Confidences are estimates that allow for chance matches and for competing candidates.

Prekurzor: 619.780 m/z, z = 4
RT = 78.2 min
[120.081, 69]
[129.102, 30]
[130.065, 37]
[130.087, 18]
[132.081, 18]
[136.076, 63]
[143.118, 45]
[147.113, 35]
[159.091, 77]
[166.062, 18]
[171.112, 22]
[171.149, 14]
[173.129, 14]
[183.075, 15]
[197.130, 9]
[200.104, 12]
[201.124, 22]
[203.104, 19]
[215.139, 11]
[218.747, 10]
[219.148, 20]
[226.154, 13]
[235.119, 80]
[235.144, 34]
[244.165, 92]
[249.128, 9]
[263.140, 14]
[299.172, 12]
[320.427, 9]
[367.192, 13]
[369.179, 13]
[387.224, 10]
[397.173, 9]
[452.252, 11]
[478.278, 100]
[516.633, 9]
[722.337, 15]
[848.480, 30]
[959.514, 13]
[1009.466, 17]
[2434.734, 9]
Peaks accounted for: 129.10 y1-H2O, 130.09 y1-NH3, 143.12 a2, 147.11 y1, 159.09 imm(W), 171.11 b2, 226.15 y2-H2O, 244.17 y2, 299.17 b3, 478.28 y4, 722.34 y6, 1009.47 y8
Peptide matches:
1. VAQGDLEDGC(+57.02)HWVTWEDPHPK 90%
Mods: carbamidomethylation on C10
Molecular formula: C109H154N30O35S
Share of listed intensity explained: 44%
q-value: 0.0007
Observed mass: 2475.091 Da

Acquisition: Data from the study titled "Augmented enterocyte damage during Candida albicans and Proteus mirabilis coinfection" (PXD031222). The study covers Candida albicans and Proteus mirabilis HI4320. Recorded for this sample: strain: HI4320; medium: KBM cell culture medium; treatment: none (unconditioned medium); time: 5 h. Digested with trypsin. Note that the instrument was Q Exactive HF.